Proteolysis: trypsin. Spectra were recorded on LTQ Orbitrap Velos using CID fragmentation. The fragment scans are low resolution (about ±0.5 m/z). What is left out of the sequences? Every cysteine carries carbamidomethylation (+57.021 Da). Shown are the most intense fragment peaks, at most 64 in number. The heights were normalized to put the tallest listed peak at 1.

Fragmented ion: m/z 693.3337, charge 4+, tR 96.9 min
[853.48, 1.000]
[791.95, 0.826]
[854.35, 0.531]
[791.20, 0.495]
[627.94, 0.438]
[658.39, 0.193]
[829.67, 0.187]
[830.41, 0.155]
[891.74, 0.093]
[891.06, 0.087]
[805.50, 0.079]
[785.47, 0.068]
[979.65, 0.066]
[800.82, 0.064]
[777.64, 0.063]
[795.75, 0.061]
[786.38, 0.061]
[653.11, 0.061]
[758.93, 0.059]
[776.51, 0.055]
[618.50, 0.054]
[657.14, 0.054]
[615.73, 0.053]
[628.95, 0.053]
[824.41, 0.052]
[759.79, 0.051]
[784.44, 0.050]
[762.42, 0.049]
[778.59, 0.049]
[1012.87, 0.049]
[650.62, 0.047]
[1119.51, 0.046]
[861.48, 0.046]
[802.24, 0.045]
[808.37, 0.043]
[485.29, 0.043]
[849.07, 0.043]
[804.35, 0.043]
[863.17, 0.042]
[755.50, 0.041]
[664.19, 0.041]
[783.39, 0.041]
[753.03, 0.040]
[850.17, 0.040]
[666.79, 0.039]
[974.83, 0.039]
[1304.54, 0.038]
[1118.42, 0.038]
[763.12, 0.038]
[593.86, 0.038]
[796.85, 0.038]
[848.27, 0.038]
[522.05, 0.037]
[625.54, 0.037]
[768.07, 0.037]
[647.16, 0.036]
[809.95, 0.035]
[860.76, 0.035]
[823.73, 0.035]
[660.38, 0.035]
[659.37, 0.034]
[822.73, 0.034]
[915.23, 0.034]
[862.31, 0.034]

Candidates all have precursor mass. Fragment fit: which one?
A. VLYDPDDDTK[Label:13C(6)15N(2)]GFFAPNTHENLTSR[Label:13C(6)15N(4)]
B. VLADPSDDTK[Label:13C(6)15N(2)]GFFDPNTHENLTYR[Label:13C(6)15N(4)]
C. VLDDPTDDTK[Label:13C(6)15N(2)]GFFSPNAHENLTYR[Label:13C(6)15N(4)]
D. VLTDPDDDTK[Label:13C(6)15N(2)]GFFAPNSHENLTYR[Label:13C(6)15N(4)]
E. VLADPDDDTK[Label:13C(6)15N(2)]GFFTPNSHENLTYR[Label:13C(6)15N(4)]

B
The number of matched b and y ions is 7 for A, 14 for B, 9 for C, 7 for D and 9 for E.

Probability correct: 0.99
Explained peaks:
y6	805.50
y16²⁺	979.65
y21³⁺	829.67
y22³⁺	853.48
y23³⁺	891.06
b12²⁺	627.94
y5-H2O	658.39